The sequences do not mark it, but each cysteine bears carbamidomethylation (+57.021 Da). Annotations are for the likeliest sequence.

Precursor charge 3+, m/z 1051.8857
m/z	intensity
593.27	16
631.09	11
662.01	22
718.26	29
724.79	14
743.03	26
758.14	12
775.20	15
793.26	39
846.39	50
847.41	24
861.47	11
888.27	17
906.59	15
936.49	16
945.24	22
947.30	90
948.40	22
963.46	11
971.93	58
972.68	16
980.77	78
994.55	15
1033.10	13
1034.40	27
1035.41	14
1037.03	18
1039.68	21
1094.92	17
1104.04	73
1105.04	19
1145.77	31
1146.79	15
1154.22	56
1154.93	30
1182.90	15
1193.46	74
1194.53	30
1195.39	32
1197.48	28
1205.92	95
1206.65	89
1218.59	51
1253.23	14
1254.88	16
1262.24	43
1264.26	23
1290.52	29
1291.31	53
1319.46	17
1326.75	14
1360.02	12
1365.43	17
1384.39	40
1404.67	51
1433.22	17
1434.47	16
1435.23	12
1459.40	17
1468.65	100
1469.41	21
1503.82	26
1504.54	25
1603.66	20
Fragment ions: [(631.09, "y7"), (718.26, "y8 +S"), (846.39, "y10 +GA"), (947.30, "y11 +T"), (1193.46, "y13 +FV"), (1365.43, "y15 +TA"), (1205.92, "y25²⁺"), (1291.31, "y27²⁺ +GL"), (1326.75, "y28²⁺ +A"), (1384.39, "y29²⁺ +D"), (994.55, "y31³⁺ +LT"), (1603.66, "b16"), (945.24, "b19²⁺ +GQT"), (980.77, "b20²⁺ +A"), (1104.04, "b22²⁺ +FV"), (1154.93, "b23²⁺ +T"), (1182.90, "b24²⁺ +G"), (1218.59, "b25²⁺ +A"), (1262.24, "b26²⁺ +S"), (1319.46, "b27²⁺ +D"), (1404.67, "b29²⁺ +VA"), (1433.22, "b30²⁺ +G"), (1468.65, "b31²⁺ +A"), (793.26, "b16-H2O²⁺"), (936.49, "b19-H2O²⁺"), (971.93, "b20-H2O²⁺"), (1094.92, "b22-H2O²⁺"), (1253.23, "b26-H2O²⁺"), (1504.54, "b15 or b32²⁺"), (847.41, "y10+i"), (948.40, "y11+i"), (1194.53, "y13+i")]
Possible peptides:
1) TALTDAGLPDIGEHLVGQTAFVTGASDVAGAAK | fairly confident
Modifications: none
Calculated monoisotopic mass: 3152.5990 Da
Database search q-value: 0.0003
Protein: Large ribosomal subunit protein uL10 (rplJ, B2UQY4)
Taxon: Akkermansia muciniphila
Measured neutral mass: 3152.635 Da

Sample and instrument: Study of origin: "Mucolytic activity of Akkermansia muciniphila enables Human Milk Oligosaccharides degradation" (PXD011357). Taxonomy: Akkermansia muciniphila ATCC BAA-835. The enzyme used for digestion was trypsin. Run on LTQ Orbitrap, fragmented with CID. The fragment scans are low resolution (about ±0.5 m/z).